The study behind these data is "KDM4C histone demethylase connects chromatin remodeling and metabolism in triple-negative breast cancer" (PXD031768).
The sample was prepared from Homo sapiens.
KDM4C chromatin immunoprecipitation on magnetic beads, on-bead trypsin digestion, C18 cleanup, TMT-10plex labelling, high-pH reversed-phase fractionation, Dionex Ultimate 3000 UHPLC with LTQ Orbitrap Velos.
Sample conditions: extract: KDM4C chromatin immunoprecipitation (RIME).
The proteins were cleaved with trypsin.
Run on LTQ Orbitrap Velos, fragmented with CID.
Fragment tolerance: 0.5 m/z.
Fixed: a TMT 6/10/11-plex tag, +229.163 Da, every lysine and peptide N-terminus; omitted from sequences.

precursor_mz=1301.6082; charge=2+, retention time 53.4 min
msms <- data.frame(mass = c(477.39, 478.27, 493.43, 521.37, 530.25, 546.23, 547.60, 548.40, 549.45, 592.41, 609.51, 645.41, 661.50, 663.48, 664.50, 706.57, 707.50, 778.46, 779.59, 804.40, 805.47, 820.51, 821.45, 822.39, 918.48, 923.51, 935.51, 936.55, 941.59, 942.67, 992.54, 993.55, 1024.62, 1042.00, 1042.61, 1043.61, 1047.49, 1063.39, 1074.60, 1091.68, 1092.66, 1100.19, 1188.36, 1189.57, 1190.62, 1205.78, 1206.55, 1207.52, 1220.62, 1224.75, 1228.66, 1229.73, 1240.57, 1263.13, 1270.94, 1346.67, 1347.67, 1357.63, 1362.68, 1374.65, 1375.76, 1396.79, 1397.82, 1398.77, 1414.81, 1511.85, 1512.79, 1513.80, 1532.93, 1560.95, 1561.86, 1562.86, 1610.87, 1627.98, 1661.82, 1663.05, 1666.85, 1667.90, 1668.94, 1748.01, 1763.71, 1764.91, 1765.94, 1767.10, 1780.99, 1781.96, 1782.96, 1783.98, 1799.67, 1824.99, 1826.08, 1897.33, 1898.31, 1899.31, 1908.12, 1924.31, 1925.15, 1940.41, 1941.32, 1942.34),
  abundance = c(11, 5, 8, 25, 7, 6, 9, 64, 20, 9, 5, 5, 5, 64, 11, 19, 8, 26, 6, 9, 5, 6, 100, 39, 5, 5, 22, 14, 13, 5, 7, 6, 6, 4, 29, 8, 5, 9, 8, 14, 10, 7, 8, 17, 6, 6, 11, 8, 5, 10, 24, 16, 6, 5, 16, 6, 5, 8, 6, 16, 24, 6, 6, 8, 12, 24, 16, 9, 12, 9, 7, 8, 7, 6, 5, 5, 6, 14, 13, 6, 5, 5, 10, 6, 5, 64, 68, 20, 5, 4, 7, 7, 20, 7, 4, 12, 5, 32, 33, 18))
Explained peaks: y(2) = 477.39, y(3) = 548.40, y(4) = 663.48, y(5) = 778.46, y(6) = 941.59, y(7) = 1042.61, y(8) = 1228.66, y(10) = 1396.79, y(11) = 1511.85, y(12) = 1610.87, y(13) = 1667.90, y(14) = 1781.96, b(2) = 521.37, b(3) = 592.41, b(4) = 706.57, b(5) = 821.45, b(6) = 935.51, b(7) = 992.54, b(8) = 1091.68, b(9) = 1206.55, b(11) = 1374.65, b(13) = 1661.82, b(14) = 1824.99, y(4)-H2O = 645.41, y(6)-H2O = 923.51, y(7)-H2O = 1024.62, b(5)-NH3 = 804.40, b(6)-NH3 = 918.48, b(8)-NH3 = 1074.60, b(9)-NH3 = 1189.57, b(11)-NH3 = 1357.63, a(2) = 493.43, a(11) = 1346.67, y(3) isotope = 549.45, y(4) isotope = 664.50, b(4) isotope = 707.50, y(5) isotope = 779.59, b(5)-NH3 isotope = 805.47, b(5) isotope = 822.39, b(6) isotope = 936.55, y(6) isotope = 942.67, b(7) isotope = 993.55, y(7) isotope = 1043.61, b(8) isotope = 1092.66, b(9)-NH3 isotope = 1190.62, b(9) isotope = 1207.52, y(8) isotope = 1229.73, y(10) isotope = 1397.82, y(11) isotope = 1512.79, y(13) isotope = 1668.94, y(14) isotope = 1782.96
Peptide: QYANDNGVDGE[-18.0106]WTYDDATK
Estimated confidence: weak, 45%
Other contenders: QYANDNGVD[-18.0106]GEWTYDDATK - weak, 40%
Protein match: Immunoglobulin G-binding protein G (spg, P06654)
Species: Streptococcus sp.